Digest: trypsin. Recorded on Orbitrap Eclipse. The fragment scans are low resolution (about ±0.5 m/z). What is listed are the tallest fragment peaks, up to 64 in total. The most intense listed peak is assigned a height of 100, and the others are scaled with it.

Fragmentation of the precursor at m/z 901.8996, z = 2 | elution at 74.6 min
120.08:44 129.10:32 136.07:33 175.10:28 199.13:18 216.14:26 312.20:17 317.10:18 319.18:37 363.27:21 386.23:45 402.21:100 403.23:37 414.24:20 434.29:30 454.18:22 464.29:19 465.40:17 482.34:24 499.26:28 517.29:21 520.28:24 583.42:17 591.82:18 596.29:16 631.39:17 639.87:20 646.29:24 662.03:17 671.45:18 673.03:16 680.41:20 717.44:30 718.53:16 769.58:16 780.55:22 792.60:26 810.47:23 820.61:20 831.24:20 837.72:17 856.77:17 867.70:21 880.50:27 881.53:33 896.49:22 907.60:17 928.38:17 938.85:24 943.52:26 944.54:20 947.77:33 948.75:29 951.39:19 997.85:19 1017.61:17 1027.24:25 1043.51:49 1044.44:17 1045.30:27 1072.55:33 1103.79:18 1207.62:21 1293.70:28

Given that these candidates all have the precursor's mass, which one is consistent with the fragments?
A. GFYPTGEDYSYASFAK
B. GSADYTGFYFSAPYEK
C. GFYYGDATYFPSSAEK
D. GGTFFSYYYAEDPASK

It's D: GGTFFSYYYAEDPASK.

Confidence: 0.99
Ions assigned: 402.21: y4; 517.29: y5; 646.29: y6; 717.44: y7; 880.50: y8; 1043.51: y9; 1293.70: y11; 216.14: b3; 363.27: b4; 129.10: y1-H2O; 499.26: y5-H2O; 482.34: a5; 120.08: imm(F); 136.07: imm(Y); 403.23: y4 isotope; 718.53: y7 isotope; 1044.44: y9 isotope